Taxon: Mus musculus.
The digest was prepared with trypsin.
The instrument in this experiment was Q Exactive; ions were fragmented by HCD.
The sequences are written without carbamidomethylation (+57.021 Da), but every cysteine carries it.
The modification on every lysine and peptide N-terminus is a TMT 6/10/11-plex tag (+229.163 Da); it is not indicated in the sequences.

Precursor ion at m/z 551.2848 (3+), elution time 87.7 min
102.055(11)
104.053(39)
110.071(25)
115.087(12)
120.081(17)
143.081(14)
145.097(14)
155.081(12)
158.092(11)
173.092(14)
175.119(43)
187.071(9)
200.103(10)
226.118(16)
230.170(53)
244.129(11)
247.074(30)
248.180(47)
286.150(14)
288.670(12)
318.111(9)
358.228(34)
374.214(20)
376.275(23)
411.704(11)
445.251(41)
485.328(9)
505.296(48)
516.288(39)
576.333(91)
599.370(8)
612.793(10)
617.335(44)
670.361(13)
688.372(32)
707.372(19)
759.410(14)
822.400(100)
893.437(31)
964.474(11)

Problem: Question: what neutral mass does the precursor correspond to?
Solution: 1650.833 Da, i.e. (m/z − 1.00728) × 3.

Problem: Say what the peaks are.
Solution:
| m/z | ion |
|---|---|
| 175.119 | y_1 +R |
| 374.214 | y_3 +AQ |
| 445.251 | y_4 +A |
| 516.288 | y_5 +A |
| 617.335 | y_6 +T |
| 688.372 | y_7 +A |
| 759.410 | y_8 +A |
| 358.228 | b_1 +Q |
| 505.296 | b_2 +F |
| 576.333 | b_3 +A |
| 707.372 | b_4 +M |
| 822.400 | b_5 +D |
| 893.437 | b_6 +A |
| 964.474 | b_7 +A |
| 158.092 | y_1-NH3 |
| 286.150 | y_2-NH3 |
| 670.361 | y_7-H2O |
| 115.087 | internal AA-CO |
| 143.081 | internal AA |
| 145.097 | internal AT-CO |
| 155.081 | internal AT-H2O |
| 173.092 | internal AT |
| 187.071 | internal DA |
| 200.103 | internal AQ |
| 226.118 | internal AAT-H2O |
| 244.129 | internal AAT |
| 247.074 | internal MD |
| 318.111 | internal AMD |
| 104.053 | imm(M) |
| 120.081 | imm(F) |
| 230.170 | tag ion |

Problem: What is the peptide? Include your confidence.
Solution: QFAMDAAATAAAQR 0.99

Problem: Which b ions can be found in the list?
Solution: b1, b2, b3, b4, b5, b6 and b7.

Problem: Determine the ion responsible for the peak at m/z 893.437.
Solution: The annotation at m/z 893.437 is b_6, which stands for the first 6 residues (QFAMDA), charge 1+.

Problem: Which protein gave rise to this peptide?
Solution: Angiomotin-like protein 2 (Amotl2, Q8K371), residues 578 to 591.